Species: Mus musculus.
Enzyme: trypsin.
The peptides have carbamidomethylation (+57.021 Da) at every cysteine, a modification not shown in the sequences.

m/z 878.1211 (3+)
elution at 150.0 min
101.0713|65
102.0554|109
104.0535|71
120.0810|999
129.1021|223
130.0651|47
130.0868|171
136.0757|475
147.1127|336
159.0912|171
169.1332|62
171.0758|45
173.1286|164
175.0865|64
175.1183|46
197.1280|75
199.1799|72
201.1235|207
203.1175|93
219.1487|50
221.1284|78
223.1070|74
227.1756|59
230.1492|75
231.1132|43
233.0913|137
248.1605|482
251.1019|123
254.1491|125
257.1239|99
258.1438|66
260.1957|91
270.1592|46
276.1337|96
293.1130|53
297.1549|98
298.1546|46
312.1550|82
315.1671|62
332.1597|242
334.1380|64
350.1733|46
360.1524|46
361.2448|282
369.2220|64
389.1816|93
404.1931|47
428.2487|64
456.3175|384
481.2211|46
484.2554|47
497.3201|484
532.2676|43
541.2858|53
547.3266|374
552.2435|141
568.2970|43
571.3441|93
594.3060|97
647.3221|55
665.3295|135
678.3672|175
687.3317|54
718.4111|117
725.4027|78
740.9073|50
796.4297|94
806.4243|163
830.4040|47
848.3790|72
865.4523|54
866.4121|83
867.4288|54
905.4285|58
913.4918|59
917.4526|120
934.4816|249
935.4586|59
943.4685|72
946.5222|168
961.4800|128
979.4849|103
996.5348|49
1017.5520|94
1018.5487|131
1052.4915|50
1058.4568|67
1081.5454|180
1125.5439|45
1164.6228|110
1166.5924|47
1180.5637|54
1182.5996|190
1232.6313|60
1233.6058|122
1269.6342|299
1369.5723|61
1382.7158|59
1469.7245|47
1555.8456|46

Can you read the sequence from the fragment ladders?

The precursor m/z of 878.1211 at charge 3+ translates to a neutral mass of 2631.341 Da.

Start at 19.018 (water plus a proton) and follow the y series from the C-terminus:
y1 147.1127: +128.0949 = K
y2 248.1605: +101.0478 = T
y3 361.2448: +113.0843 = L/I
y4 547.3266: +186.0818 = W
y5 678.3672: +131.0406 = M
y6 806.4243: +128.0571 = Q
y7 934.4816: +128.0573 = Q
y8 1081.5454: +147.0638 = F
y9 1182.5996: +101.0542 = T
y10 1269.6342: +87.0346 = S
y11 1382.7158: +113.0816 = L/I
Last y ion to whole peptide (MH+): 1249.63 = an open gap

Series: b; read from: N-terminus; start: a proton (1.007):
b2 251.1019: +250.0946 = possibly S + Y (order not shown)
b3 350.1733: +99.0714 = V
b? 552.2435: +202.0702 = possibly A + M, or D + S (order not shown)
b? 665.3295: +113.0860 = L/I
b? 866.4121: +201.0826 = possibly N + S (order not shown)
b? 979.4849: +113.0728 = L/I

b 979.4849 plus y 1382.7158 differs from the neutral mass plus two protons by 271.16 = an open gap

Partial sequence: [gap 250.0946]V[gap 202.0702]L[gap 201.0826]L[gap 271.16]LSTFQQMWLTK. L is written for L/I.

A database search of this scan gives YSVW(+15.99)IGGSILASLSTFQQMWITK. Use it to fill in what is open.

- YS: calculated 250.095, observed 250.0946
- W(+15.99): calculated 202.074, observed 202.0702
- GGS: calculated 201.075, observed 201.0826
- LAS: calculated 271.153, observed 271.16
Peptide mass: 2631.341 Da (calculated).

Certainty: strong, 90%
Fragment matches: 147.1127 -> y1 | 248.1605 -> y2 | 361.2448 -> y3 | 547.3266 -> y4 | 678.3672 -> y5 | 806.4243 -> y6 | 934.4816 -> y7 | 1081.5454 -> y8 | 541.2858 -> y8++ | 1182.5996 -> y9 | 1269.6342 -> y10 | 1382.7158 -> y11 | 1469.7245 -> y12 | 251.1019 -> b2 | 350.1733 -> b3 | 552.2435 -> b4 | 665.3295 -> b5 | 866.4121 -> b8 | 979.4849 -> b9 | 129.1021 -> y1-H2O | 130.0868 -> y1-NH3 | 230.1492 -> y2-H2O | 917.4526 -> y7-NH3 | 532.2676 -> y8-H2O++ | 233.0913 -> b2-H2O | 332.1597 -> b3-H2O | 647.3221 -> b5-H2O | 848.3790 -> b8-H2O | 961.4800 -> b9-H2O | 1232.6313 -> b12-H2O | 223.1070 -> a2 | 173.1286 -> int. SI-CO | 199.1799 -> int. IL-CO | 201.1235 -> int. SI | 227.1756 -> int. IL | 257.1239 -> int. QQ | 258.1438 -> int. GSI | 276.1337 -> int. FQ | 315.1671 -> int. IGGS | 389.1816 -> int. SVW(+15.99) | 404.1931 -> int. FQQ | 101.0713 -> imm(Q) | 104.0535 -> imm(M) | 120.0810 -> imm(F) | 136.0757 -> imm(Y) | 159.0912 -> imm(W)